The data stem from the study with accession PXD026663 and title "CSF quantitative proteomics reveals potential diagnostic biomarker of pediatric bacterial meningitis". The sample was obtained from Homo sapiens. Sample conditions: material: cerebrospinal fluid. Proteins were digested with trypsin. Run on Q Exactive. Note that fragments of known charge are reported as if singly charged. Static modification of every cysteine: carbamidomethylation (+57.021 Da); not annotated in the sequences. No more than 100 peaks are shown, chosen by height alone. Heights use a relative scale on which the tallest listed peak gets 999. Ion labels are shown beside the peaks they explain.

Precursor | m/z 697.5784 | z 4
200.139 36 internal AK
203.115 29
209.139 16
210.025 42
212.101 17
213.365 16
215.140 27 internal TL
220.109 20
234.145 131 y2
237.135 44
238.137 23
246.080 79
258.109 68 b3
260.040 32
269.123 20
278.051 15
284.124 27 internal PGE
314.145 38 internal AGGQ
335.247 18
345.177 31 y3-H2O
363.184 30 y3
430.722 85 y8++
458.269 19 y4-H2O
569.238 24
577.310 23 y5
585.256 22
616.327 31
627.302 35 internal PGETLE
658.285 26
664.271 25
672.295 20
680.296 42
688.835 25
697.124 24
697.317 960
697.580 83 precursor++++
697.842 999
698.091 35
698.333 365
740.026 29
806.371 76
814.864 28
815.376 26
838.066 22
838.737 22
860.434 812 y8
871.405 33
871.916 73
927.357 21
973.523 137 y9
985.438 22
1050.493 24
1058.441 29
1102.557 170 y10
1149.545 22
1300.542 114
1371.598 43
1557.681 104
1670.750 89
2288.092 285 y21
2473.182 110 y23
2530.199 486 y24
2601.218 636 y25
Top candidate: GEAGGQAEAREN(+0.98)GEEAKELPGETLESK, 0.55; other, 0.45
Precursor neutral mass: 2786.284 Da